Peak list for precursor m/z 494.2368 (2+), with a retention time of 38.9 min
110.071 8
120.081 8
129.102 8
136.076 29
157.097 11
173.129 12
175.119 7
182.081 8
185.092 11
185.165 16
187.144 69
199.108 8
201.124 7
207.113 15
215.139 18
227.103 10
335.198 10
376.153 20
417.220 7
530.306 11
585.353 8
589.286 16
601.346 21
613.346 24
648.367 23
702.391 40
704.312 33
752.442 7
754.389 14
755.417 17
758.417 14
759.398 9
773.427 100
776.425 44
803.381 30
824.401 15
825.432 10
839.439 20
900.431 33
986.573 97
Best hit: SPVDNHRY (99%)
Modified residues: none
Calculated mass: 986.4570 Da
Intensity explained: 21%
Organism: Homo sapiens
Stretches of unproven order: N5-R7
Ions assigned: 110.071 = imm. H, 136.076 = imm. Y, 157.097 = a2+, 182.081 = y1+, 185.092 = b2+, 589.286 = y4+, 704.312 = y5+, 803.381 = y6+, 900.431 = y7+
Probably mixed in: YAKLHPEM (2+), giving 376.153 = y3+, 613.346 = b5+, 754.389 = y6+, 825.432 = y7+, 839.439 = b7+

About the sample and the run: The sample analysed here came from Homo sapiens. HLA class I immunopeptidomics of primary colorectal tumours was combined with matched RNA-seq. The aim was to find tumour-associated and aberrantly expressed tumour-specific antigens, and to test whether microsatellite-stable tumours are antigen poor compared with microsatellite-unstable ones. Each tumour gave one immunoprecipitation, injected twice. Conditions of this sample: material: primary tumor tissue (colon); clinical group: colorectal adenocarcinoma; extract: HLA class I peptides (W6/32 immunoprecipitation). The analysis was done without digesting the sample with a protease. Acquisition instrument: Orbitrap Ascend.